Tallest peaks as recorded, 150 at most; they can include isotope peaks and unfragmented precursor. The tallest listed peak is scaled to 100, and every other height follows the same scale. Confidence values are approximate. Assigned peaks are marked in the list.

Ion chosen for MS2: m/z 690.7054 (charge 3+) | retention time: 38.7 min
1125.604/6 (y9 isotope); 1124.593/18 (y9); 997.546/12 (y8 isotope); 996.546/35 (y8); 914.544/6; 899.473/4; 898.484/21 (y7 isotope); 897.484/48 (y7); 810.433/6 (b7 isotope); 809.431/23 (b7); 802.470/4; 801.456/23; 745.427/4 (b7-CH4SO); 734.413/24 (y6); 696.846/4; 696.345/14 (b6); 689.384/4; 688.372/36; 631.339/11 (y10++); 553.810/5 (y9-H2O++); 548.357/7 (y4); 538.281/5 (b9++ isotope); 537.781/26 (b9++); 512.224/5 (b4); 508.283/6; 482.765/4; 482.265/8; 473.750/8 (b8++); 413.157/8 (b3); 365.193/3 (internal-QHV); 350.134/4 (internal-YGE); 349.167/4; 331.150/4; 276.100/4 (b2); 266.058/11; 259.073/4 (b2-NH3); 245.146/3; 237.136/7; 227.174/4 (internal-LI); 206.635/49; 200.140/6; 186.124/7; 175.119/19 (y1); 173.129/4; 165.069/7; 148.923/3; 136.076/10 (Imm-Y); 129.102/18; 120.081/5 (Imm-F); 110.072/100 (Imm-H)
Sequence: M(ox)QHVIALHQVYGELIFR
ID confidence: confident, 99%
PTMs: oxidation on M1
Precursor error: +3.0 ppm
Matched intensity: 66%
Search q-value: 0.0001
Source protein: ASCH domain-containing protein (PF1155, Q8U1Q0)
Precursor neutral mass: 2069.094 Da
Residues the ladder does not order: M1-Q2, I5-A6, G12-E13, L14-F16

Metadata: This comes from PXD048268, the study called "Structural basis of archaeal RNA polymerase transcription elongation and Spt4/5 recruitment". The analysed material came from Pyrococcus furiosus. Experimental condition: material: His-tag affinity eluate from cell lysate; genotype: His-tagged rpoD (RNA polymerase subunit D); treatment: pulldown bait: His-tagged RNA polymerase; time: 12 hours growth; medium: half-strength SME with yeast extract, peptone, pyruvate; setting: 95 °C, anaerobic. enzyme=trypsin. Spectrometer: Q Exactive HF.